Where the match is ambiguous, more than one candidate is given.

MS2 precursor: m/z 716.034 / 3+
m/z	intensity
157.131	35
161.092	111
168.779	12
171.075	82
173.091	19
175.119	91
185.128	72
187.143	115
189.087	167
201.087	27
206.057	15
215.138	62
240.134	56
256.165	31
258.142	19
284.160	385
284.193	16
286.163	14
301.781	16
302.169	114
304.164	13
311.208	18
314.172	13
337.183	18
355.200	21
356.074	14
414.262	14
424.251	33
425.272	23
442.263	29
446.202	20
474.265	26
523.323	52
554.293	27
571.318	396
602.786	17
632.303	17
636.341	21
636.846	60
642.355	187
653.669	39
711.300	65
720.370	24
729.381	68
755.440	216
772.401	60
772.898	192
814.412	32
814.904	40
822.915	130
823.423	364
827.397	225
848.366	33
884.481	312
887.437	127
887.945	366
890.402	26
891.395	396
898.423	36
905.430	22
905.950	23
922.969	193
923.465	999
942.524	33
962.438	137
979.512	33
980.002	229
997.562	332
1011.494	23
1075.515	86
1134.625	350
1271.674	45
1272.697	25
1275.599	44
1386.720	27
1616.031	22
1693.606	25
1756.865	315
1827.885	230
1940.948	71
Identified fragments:
m/z 161.092: a2
m/z 171.075: b2-18
m/z 173.091: int(AE-28)
m/z 175.119: y1
m/z 185.128: int(IA)
m/z 187.143: int(TI-28)
m/z 189.087: b2
m/z 201.087: int(AE)
m/z 215.138: int(TI)
m/z 284.160: b3-18
m/z 286.163: y5(2+)
m/z 302.169: b3
m/z 304.164: y2
m/z 314.172: int(IAE)
m/z 355.200: b4-18
m/z 474.265: y4
m/z 554.293: y5-17
m/z 571.318: y5
m/z 636.341: y11(2+)
m/z 642.355: y6
m/z 720.370: y13-17(2+)
m/z 755.440: y7
m/z 772.401: y14(2+)
m/z 814.412: y15-17(2+)
m/z 822.915: y15(2+)
m/z 884.481: y8
m/z 887.437: y16(2+)
m/z 922.969: y17(2+)
m/z 979.512: y18(2+)
m/z 997.562: y9
m/z 1134.625: y10
m/z 1271.674: y11
m/z 1756.865: y16-17
m/z 1827.885: y17-17
m/z 1940.948: y18-17
Top hit: STIAETSANHHLELAPGIER (very strong, 99%)
Modifications: none
Molecular formula: C91H148N28O32
Theoretical neutral mass: 2145.0814 Da
Bond coverage: 15 of 19
Source protein: Rab GDP dissociation inhibitor (SMACR_01701, A0A8S9A132)
Peptide ends: one end was not made by the enzyme
Order taken from the database: S1-T2, S7-N9, G17-I18

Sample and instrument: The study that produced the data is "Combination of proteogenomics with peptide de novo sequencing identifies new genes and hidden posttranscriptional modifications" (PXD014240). Derived from Sordaria macrospora. Sample conditions: strain: R19027 (wild type); genotype: wild type; genome: PRJNA391581; material: mycelium; time: 7 days; medium: BMM liquid medium; method: trypsin digestion, pH 8. Enzyme: trypsin.